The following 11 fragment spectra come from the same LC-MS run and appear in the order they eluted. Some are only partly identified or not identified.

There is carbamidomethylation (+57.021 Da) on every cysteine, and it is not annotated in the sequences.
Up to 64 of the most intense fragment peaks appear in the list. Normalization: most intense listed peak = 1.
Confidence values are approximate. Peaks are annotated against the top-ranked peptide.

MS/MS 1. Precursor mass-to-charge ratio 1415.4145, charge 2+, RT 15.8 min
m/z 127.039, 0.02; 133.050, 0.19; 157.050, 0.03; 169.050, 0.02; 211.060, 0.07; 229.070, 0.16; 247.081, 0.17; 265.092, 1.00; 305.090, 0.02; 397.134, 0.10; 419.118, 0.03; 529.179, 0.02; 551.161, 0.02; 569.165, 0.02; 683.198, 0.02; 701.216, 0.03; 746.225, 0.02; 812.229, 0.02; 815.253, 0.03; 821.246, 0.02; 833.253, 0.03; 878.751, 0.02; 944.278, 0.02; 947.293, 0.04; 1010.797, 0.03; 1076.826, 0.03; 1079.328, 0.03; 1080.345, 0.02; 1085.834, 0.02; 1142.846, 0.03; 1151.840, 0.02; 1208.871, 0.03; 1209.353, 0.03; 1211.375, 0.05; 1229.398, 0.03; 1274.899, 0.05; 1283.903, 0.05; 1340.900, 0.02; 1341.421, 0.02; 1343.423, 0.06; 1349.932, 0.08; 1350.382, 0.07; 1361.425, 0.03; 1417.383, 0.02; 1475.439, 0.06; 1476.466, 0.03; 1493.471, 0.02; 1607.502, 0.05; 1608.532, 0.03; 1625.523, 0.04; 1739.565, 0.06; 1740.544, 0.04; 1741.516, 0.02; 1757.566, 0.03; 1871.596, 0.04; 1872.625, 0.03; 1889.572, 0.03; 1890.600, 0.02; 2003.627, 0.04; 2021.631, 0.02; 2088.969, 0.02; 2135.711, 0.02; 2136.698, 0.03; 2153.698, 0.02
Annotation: no ion series assigned
Assignment: no peptide assigned

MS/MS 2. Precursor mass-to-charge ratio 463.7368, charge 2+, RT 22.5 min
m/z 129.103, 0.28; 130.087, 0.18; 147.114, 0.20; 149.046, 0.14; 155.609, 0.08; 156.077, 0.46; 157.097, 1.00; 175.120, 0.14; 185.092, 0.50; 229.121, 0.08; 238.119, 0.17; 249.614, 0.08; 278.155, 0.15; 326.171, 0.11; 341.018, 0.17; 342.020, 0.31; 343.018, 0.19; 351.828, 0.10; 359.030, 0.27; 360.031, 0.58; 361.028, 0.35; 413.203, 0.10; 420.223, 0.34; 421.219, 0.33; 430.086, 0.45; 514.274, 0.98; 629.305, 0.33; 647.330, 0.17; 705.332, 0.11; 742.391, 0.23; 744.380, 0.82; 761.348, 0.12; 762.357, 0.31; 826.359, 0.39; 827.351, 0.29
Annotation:
mz,ion
175.120,y1 +R
514.274,y4 +PQN
629.305,y5 +D
742.391,y6 +L
420.223,y7++ +P
185.092,b2 +SP
413.203,b4 +LD
157.097,a2
326.171,PLD internal
Assignment: SPLDPQNR, 90%
PTMs: none
Monoisotopic mass: 925.4617 Da
Backbone bonds with an ion: 5 of 7
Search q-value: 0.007
Taxon: Aspergillus oryzae

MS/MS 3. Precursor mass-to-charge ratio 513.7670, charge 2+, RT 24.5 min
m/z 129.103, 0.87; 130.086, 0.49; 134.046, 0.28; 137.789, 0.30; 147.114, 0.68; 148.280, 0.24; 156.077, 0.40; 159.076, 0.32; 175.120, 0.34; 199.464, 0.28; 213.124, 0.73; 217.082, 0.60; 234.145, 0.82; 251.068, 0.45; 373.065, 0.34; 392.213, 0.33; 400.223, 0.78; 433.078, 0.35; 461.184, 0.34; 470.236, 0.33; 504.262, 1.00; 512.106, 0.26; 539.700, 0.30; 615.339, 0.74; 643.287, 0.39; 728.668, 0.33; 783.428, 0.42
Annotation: no ion series assigned
Assignment: unassigned

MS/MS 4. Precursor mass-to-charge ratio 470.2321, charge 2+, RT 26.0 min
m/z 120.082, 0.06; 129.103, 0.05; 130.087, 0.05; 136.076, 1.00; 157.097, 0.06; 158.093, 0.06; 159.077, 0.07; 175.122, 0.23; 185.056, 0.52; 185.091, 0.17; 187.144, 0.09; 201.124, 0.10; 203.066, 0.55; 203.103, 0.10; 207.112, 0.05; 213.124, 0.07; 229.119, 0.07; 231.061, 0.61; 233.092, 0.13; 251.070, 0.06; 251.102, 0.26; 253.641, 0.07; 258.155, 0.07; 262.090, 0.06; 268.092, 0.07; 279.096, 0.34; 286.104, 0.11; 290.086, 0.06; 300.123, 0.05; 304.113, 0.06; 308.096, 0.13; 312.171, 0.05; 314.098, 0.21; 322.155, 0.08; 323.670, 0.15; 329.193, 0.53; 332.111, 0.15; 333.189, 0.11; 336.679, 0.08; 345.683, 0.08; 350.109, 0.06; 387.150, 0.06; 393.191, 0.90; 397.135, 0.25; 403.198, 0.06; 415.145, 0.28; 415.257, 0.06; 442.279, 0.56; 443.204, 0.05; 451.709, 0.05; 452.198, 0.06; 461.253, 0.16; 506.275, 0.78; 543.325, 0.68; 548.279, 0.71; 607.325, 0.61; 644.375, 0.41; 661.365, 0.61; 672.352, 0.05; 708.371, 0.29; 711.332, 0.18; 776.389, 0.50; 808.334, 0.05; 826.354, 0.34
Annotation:
mz,ion
333.189,y3 +ASR
461.253,y4 +Q
548.279,y5 +S
661.365,y6 +L
776.389,y7 +D
279.096,b2 +YD
158.093,y1-NH3
251.102,a2
136.076,immonium Y
Assignment: YDLSQASR, 90%
PTMs: none
Monoisotopic mass: 938.4458 Da
Backbone bonds with an ion: 5 of 7
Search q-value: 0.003
Taxon: Aspergillus oryzae
Probable second peptide in the scan: DDTTIAM[Oxidation]R/2 at m/z 469.71, with b2 231.061, y2 322.155, b3 332.111, y3 393.191, y4 506.275, y5 607.325, y6 708.371

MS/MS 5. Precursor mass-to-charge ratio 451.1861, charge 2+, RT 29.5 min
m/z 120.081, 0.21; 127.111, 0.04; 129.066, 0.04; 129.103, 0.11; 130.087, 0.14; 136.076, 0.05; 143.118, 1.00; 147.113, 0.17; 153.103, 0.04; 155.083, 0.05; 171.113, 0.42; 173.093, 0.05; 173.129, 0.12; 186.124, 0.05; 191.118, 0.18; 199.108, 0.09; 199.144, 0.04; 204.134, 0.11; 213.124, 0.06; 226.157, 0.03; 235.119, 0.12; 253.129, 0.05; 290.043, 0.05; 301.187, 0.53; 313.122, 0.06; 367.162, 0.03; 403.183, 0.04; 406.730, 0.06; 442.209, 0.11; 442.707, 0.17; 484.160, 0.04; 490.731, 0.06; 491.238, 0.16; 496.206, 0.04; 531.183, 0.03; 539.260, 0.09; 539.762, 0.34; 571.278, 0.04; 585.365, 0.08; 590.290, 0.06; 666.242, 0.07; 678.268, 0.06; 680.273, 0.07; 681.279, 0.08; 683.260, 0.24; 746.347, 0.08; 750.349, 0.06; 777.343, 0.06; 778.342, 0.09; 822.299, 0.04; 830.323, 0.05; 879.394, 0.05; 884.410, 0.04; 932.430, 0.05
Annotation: no ion series assigned
Assignment: unassigned

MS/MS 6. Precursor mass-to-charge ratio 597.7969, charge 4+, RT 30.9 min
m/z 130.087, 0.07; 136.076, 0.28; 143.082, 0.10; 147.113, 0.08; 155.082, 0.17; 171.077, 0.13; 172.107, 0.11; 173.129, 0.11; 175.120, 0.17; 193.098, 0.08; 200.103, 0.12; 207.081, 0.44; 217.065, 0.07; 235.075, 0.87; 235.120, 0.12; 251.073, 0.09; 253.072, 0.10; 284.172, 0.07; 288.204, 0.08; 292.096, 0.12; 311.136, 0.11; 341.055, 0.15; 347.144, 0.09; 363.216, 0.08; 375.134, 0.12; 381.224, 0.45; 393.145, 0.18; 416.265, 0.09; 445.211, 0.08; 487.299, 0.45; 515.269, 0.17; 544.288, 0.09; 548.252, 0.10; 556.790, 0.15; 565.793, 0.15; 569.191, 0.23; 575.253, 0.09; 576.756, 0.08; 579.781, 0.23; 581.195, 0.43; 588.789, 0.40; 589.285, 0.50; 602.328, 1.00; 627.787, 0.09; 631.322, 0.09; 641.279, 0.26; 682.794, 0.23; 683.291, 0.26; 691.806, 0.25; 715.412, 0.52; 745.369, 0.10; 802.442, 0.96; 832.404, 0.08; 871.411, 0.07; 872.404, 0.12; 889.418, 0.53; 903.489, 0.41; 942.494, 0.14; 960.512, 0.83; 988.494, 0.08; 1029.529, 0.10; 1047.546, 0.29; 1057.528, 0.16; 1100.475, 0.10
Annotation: no ion series assigned
Assignment: no confident match

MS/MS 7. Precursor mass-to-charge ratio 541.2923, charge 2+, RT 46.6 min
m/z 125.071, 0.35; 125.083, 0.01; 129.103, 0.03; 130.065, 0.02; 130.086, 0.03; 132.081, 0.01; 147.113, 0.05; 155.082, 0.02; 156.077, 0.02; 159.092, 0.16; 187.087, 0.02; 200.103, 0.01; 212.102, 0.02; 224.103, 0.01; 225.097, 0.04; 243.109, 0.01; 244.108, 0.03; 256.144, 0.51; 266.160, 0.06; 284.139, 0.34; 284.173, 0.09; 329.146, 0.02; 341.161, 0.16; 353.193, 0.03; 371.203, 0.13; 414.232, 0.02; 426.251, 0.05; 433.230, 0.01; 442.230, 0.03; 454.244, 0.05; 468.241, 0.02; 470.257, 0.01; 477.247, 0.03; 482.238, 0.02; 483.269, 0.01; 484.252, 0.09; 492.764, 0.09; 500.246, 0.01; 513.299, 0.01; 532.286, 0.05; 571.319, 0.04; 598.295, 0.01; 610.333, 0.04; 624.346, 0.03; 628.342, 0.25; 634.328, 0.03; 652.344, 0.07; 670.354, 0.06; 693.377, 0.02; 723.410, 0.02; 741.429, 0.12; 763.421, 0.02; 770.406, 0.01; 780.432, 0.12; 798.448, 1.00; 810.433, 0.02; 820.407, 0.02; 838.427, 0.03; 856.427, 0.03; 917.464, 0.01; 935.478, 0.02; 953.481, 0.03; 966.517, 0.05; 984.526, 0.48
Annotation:
mz,ion
147.113,y1 +K
284.173,y2 +H
741.429,y6
244.108,b2 +GW
341.161,b3 +P
598.295,b5 +EK
935.478,b8 +VTH
468.241,b8++
129.103,y1-H2O
130.086,y1-NH3
266.160,y2-H2O
723.410,y6-H2O
917.464,b8-H2O
532.286,prec-H2O++
159.092,immonium W
Assignment: GWPEKVTHK, 55%

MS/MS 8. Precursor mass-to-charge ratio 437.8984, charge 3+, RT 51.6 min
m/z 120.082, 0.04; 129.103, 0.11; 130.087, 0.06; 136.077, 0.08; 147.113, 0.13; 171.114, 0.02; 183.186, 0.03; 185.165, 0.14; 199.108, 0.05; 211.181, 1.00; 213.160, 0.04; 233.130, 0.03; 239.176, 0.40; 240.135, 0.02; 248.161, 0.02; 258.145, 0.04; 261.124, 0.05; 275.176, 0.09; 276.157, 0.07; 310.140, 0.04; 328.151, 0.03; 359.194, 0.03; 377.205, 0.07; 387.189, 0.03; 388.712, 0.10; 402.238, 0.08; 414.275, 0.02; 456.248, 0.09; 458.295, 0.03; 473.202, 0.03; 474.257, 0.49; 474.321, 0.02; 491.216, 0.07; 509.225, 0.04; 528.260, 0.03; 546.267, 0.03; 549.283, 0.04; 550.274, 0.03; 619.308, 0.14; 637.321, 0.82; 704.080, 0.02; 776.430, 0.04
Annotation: no ion series assigned
Assignment: no reliable match

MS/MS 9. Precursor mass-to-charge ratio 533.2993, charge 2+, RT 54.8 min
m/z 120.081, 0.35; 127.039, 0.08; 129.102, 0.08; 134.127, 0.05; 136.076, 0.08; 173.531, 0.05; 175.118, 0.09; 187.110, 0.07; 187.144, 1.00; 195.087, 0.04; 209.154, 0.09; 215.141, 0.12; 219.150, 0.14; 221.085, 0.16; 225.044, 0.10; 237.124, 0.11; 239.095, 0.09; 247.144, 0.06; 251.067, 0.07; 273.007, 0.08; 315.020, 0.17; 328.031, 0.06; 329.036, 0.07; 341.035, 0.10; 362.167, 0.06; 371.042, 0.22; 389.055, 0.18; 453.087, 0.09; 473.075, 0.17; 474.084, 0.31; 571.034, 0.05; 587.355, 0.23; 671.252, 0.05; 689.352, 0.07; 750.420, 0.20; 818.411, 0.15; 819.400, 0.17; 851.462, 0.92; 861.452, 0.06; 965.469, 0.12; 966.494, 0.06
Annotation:
mz,ion
175.118,y1 +R
587.355,y5
750.420,y6 +Y
851.462,y7 +T
215.141,b2 +TI
187.144,a2
136.076,immonium Y
Assignment: TITYGELLR, 75%

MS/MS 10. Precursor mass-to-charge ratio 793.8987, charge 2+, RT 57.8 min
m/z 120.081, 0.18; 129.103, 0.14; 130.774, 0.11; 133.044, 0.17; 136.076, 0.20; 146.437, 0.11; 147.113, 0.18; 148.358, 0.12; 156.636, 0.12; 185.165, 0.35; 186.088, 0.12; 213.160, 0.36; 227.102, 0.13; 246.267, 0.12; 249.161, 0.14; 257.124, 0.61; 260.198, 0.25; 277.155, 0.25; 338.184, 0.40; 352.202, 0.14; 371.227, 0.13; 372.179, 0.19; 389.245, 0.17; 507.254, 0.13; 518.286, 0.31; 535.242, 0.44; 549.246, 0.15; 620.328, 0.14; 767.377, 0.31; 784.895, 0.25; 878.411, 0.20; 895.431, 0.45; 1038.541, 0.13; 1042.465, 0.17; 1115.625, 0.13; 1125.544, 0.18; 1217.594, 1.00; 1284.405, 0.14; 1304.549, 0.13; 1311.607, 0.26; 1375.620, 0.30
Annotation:
mz,ion
147.113,y1 +K
549.246,y5
878.411,y8 +SEI
1217.594,y11 +PEL
186.088,b2 +QG
257.124,b3 +A
1038.541,b10
129.103,y1-H2O
352.202,b4-H2O
784.895,prec-H2O++
372.179,EIE internal
Assignment: QGALPELSEIESGEK, 80%

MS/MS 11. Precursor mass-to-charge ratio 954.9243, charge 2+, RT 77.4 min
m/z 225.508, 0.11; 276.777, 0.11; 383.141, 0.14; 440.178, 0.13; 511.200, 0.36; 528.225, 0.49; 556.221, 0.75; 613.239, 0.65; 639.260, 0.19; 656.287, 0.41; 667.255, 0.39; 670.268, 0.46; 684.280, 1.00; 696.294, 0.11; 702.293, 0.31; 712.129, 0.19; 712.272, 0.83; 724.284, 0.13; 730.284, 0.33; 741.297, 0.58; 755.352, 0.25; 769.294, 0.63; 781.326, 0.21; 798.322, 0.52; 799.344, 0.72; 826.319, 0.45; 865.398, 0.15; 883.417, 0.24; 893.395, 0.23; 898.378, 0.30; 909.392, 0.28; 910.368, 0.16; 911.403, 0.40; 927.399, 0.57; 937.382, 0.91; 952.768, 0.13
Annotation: no ion series assigned
Assignment: not identified

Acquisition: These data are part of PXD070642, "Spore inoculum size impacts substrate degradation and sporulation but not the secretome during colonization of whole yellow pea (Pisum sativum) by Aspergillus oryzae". The study covers Lathyrus oleraceus and Aspergillus oryzae RIB40. The sample: material: aqueous extract of colonized pea; time: 7 days; medium: whole yellow pea (solid-state fermentation). The digestion used trypsin. Which instrument? Orbitrap Exploris 480.